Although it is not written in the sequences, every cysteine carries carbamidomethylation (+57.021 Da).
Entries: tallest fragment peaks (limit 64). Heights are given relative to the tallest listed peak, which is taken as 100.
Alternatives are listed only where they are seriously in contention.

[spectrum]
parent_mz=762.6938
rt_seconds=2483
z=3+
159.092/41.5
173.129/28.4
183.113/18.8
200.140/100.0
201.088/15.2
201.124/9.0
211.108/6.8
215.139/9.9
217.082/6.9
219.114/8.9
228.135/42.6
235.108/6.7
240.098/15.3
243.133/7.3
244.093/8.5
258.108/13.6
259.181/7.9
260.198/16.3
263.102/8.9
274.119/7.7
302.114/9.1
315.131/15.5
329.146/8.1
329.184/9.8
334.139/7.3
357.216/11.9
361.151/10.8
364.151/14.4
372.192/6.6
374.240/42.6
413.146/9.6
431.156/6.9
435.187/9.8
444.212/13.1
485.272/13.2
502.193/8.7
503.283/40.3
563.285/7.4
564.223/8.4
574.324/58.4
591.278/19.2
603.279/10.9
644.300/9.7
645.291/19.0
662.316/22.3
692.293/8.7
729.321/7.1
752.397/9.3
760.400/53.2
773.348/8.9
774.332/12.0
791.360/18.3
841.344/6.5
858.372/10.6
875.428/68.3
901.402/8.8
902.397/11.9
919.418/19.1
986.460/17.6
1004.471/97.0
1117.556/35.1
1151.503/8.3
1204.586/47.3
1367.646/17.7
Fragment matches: {"y2 +LK": 260.198, "y3 +N": 374.240, "y4 +E": 503.283, "y5 +A": 574.324, "y6 +W": 760.400, "y7 +D": 875.428, "y8 +E": 1004.471, "y9 +I": 1117.556, "y10 +S": 1204.586, "y11 +Y": 1367.646, "b2 +NL": 228.135, "b3 +T": 329.184, "b4 +D": 444.212, "b5 +F": 591.278, "b6 +A": 662.316, "b7 +E": 791.360, "b8 +Q": 919.418, "y3-NH3": 357.216, "y4-H2O": 485.272, "y6-NH3++": 372.192, "y8-H2O": 986.460, "b2-NH3": 211.108, "b6-H2O": 644.300, "b6-NH3": 645.291, "b7-H2O": 773.348, "b7-NH3": 774.332, "b8-H2O": 901.402, "b8-NH3": 902.397, "b10-H2O": 1151.503, "a2": 200.140, "a5": 563.285, "int. SI-CO": 173.129, "int. SI-H2O": 183.113, "int. AE": 201.088, "int. SI": 201.124, "int. LT": 215.139, "int. TD": 217.082, "int. FA": 219.114, "int. DF-CO": 235.108, "int. EQ-H2O": 240.098, "int. IE": 243.133, "int. EN": 244.093, "int. EQ": 258.108, "int. DF": 263.102, "int. DW-CO": 274.119, "int. DW": 302.114, "int. AEN": 315.131, "int. AEQ": 329.146, "int. DFA": 334.139, "int. TDF": 364.151, "int. EDW-H2O": 413.146, "int. EDW": 431.156, "int. TDFA": 435.187, "int. EDWA": 502.193, "W immonium": 159.092}
Match: NLTDFAEQYSIEDWAENLK
Match confidence: 0.99
PTMs: none | Formula: C102H148N24O36 | Precursor error: +4.7 ppm | Matched intensity: 94% | Order not fixed by the main ion series: N1-L2, L18-K19

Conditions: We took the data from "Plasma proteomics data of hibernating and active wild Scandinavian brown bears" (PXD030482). Source species: Ursus arctos arctos. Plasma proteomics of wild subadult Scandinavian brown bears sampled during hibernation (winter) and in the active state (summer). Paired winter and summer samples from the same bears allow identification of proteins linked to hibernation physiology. The proteins underwent trypsin digestion. Mass spectrometer: Q Exactive HF. Fragmentation method: HCD.